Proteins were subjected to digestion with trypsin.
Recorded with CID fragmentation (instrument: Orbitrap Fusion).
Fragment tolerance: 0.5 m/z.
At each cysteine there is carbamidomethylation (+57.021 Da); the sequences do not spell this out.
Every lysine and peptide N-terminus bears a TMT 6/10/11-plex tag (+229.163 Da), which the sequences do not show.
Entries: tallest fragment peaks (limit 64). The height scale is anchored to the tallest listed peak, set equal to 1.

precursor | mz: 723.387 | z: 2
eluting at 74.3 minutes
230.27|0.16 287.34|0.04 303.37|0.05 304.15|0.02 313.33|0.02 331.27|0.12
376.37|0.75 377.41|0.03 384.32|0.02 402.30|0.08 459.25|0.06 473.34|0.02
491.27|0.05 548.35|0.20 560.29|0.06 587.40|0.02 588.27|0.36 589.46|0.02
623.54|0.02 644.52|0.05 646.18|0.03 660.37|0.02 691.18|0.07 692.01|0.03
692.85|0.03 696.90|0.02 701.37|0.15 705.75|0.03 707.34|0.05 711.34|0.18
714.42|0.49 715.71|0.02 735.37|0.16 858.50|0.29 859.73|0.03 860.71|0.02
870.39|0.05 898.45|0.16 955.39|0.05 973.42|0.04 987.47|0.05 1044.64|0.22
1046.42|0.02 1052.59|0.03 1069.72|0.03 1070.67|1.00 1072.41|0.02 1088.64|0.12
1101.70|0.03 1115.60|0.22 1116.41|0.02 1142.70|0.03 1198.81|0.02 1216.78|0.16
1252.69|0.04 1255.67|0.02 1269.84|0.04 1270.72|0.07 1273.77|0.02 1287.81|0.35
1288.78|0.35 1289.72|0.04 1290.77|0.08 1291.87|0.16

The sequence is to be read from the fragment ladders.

The precursor ion (m/z 723.387, charge 2+) has a neutral mass of 1444.759 Da.

y ladder, read from the C-terminal end, beginning with water plus a proton (19.018):
y1 376.37: +357.35 = K(+229.16)
y2 491.27: +114.90 = D
y3 548.35: +57.08 = G
y4 711.34: +162.99 = Y
y5 858.50: +147.16 = F
y6 987.47: +128.97 = E
y7 1044.64: +57.17 = G
y8 1115.60: +70.96 = A
How far from the last y ion to MH+? 330.17 = T with the terminal +229.16

b fragments, read from the N-terminus, starting with one proton (1.007):
b1 331.27: +330.26 = T with the terminal +229.16
b2 402.30: +71.03 = A
b3 459.25: +56.95 = G
b4 588.27: +129.02 = E
b5 735.37: +147.10 = F
b6 898.45: +163.08 = Y
b7 955.39: +56.94 = G
b8 1070.67: +115.28 = D
Remainder from the last b ion to MH+ minus water: 357.09 = K(+229.16)

Calculated mass 1444.760 Da; matched peptide TAGEFYGDK.

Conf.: 99%
Assigned peaks: y1 = 376.37; y2 = 491.27; y3 = 548.35; y4 = 711.34; y5 = 858.50; y6 = 987.47; y7 = 1044.64; y8 = 1115.60; b1 = 331.27; b2 = 402.30; b3 = 459.25; b4 = 588.27; b5 = 735.37; b6 = 898.45; b7 = 955.39; b8 = 1070.67; y2-H2O = 473.34; b2-H2O = 384.32; b8-H2O = 1052.59; a1 = 303.37; a4 = 560.29; a5 = 707.34; p-H2O^2 = 714.42; y1 13C = 377.41; b4 13C = 589.46; y8 13C = 1116.41